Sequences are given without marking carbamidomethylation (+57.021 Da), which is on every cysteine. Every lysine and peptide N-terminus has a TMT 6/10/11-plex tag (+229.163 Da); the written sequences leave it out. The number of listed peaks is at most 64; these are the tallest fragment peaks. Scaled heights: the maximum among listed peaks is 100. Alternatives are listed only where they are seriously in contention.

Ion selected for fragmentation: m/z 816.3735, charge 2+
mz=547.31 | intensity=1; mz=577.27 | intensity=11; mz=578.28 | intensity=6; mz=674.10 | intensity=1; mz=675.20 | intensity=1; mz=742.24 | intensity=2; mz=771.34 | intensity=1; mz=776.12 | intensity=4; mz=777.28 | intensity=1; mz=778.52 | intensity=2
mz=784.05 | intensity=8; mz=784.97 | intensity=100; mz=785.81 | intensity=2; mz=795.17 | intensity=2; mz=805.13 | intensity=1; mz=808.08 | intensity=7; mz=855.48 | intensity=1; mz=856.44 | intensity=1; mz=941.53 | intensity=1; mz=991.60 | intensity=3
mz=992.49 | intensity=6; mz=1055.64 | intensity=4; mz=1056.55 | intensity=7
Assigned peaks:
y4	577.27
b7	1055.64
Top hit: M[Oxidation]GITEYN[Deamidated]NQCR
Certainty: tentative, 40%

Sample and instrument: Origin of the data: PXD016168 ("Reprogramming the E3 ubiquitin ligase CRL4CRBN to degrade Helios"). organism=Homo sapiens. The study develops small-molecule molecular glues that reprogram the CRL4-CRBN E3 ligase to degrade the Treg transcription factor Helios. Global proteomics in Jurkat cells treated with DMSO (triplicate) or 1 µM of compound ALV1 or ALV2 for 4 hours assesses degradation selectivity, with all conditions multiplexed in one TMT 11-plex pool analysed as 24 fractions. Conditions of this sample: run type: fraction series; strain: Jurkat; material: cells; health: T-cell acute lymphoblastic leukemia cell line; time: 4 hours; tmt channels: vehicle (DMSO) x3, ALV1 1 µM, ALV2 1 µM; fraction: 20. Proteins were digested with trypsin. Instrument: Orbitrap Fusion Lumos; fragmentation: CID. Fragment masses are of low resolution, good to about 0.5 m/z.